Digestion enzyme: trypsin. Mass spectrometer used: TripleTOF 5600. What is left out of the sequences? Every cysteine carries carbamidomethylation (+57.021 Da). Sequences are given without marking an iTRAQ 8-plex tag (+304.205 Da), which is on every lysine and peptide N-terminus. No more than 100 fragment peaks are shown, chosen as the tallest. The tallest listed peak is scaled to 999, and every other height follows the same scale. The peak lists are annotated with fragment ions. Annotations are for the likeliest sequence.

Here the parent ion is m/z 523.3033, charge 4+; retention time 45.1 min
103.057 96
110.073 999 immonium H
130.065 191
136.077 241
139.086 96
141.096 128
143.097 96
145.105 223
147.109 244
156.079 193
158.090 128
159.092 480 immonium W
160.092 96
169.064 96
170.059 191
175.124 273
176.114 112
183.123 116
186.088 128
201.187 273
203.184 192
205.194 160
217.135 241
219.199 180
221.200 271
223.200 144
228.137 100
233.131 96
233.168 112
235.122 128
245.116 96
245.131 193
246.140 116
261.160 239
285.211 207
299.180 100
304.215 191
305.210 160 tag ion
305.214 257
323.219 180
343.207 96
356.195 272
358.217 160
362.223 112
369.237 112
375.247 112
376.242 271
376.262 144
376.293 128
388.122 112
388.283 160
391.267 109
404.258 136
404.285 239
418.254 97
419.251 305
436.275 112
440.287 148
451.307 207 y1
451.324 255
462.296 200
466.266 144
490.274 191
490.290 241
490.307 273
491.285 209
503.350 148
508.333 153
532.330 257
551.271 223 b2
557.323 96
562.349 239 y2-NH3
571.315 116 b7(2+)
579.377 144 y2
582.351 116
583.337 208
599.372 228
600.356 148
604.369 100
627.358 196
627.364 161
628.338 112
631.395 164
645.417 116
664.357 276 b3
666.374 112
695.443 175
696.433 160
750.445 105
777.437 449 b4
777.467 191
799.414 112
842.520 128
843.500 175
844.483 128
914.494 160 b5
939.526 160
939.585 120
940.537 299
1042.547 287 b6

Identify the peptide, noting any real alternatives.
MDILHQVAIWQK
Assignment confidence: very high

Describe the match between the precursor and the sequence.
Since the calculated m/z is 523.3065, the error works out to -6.1 ppm.